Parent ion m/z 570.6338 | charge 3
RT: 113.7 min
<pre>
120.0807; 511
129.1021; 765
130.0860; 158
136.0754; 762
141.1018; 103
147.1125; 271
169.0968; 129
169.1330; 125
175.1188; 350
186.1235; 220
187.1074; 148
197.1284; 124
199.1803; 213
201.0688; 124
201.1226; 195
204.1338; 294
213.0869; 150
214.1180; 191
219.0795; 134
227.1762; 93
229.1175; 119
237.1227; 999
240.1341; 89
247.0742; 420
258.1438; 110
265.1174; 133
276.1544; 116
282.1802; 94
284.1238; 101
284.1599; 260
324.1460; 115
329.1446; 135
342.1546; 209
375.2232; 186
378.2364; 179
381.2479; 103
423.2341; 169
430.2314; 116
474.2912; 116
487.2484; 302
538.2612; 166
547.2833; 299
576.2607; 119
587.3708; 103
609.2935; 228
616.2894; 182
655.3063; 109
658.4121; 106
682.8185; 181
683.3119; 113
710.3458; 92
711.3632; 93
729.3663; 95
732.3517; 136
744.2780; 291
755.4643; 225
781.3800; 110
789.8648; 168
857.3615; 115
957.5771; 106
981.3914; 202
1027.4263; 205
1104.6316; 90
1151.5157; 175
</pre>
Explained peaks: y1 = 147.1125, y2 = 276.1544, y3 = 375.2232, y4 = 474.2912, y5 = 587.3708, y6 = 658.4121, y7 = 755.4643, y7++ = 378.2364, y10 = 1104.6316, b2 = 265.1174, y1-H2O = 129.1021, y1-NH3 = 130.0860, y2-H2O = 258.1438, a2 = 237.1227, int. PAL = 282.1802, int. GFH = 342.1546, int. PALV = 381.2479, immonium F = 120.0807, immonium Y = 136.0754
Match: TYGFHFTTPALVVEK
Match confidence: very strong, 99%
Modified residues: none
Theoretical neutral mass: 1708.8825 Da
Precursor mass error: -1.7 ppm
Explained intensity: 41%
Bond coverage: 9 of 14
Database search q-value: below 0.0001
Species: Homo sapiens
Precursor neutral mass: 1708.880 Da
Residues the ladder does not order: T1-Y2, G3-H5, F6-T8

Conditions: The study's record names Homo sapiens and Mus musculus. Enzyme used for proteolysis: trypsin. Recorded on Q Exactive.